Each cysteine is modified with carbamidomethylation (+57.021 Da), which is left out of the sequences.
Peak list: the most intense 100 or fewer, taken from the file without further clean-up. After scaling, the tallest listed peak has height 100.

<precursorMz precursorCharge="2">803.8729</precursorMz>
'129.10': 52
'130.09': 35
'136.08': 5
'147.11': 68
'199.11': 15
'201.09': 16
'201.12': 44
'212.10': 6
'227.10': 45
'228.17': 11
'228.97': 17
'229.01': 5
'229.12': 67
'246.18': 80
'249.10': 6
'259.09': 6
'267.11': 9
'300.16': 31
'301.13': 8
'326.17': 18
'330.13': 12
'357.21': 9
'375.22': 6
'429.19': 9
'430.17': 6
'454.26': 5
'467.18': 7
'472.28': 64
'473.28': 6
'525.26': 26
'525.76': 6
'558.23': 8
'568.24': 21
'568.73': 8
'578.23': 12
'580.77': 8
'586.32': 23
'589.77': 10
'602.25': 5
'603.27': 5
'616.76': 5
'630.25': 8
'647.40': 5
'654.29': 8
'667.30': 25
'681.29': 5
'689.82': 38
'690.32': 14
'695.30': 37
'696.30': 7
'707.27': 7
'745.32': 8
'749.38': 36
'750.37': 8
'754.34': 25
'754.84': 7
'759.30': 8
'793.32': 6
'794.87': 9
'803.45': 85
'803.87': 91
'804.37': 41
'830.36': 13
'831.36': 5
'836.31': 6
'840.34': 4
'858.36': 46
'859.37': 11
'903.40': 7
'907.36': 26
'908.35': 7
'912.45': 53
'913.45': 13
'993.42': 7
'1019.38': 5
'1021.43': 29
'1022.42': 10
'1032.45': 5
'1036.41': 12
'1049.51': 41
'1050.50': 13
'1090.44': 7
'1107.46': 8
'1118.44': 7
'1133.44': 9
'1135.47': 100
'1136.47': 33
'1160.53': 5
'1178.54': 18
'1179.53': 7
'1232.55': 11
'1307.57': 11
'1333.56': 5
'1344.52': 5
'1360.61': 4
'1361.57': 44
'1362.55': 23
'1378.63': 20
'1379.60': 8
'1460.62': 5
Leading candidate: VEAEEHYYNPEVK
Confidence: 0.99
PTMs: none | Elemental formula: C72H103N17O25 | Error: +0.1 ppm | Intensity explained: 79% | Precursor neutral mass: 1605.731 Da | Order not fixed by the main ion series: none
Explained peaks:
ion	m/z
y1-H2O+	129.10
y1-NH3+	130.09
Y immonium	136.08
y1+	147.11
internal-PE-CO	199.11
internal-EA	201.09
a2+	201.12
internal-NP	212.10
internal-PE	227.10
y2-H2O+	228.17
b2+	229.12
y2+	246.18
internal-EH-H2O	249.10
internal-EE	259.09
internal-EH	267.11
b3+	300.16
internal-HY	301.13
internal-PEV	326.17
internal-EAE	330.13
y3-H2O+	357.21
y3+	375.22
b4+	429.19
y4-H2O+	454.26
y4+	472.28
y4+ isotope	473.28
y8++	525.26
y8++ isotope	525.76
b5+	558.23
b9++	568.24
b9++ isotope	568.73
internal-HYYN	578.23
y9-H2O++	580.77
y5+	586.32
y9++	589.77
b10++	616.76
y10++	654.29
b11++	681.29
y11++	689.82
y11++ isotope	690.32
b6+	695.30
b6+ isotope	696.30
y12-H2O++	745.32
y6+	749.38
y12++	754.34
y12++ isotope	754.84
prec-H2O++	794.87
prec++	803.87
prec++ isotope	804.37
b7+	858.36
b7+ isotope	859.37
y7+	912.45
y7+ isotope	913.45
b8+	1021.43
y8+	1049.51
b9-NH3+	1118.44
b9+	1135.47
b9+ isotope	1136.47
y9-H2O+	1160.53
y9+	1178.54
a11+	1333.56
b11-NH3+	1344.52
y11-H2O+	1360.61
b11+	1361.57
y11+	1378.63
b12+	1460.62

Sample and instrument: The sample: organism: Metallosphaera javensis; material: whole cells; treatment: none (host monoculture). Enzymatic digestion was performed using trypsin. Acquisition details: instrument Orbitrap Exploris 480, fragmentation HCD.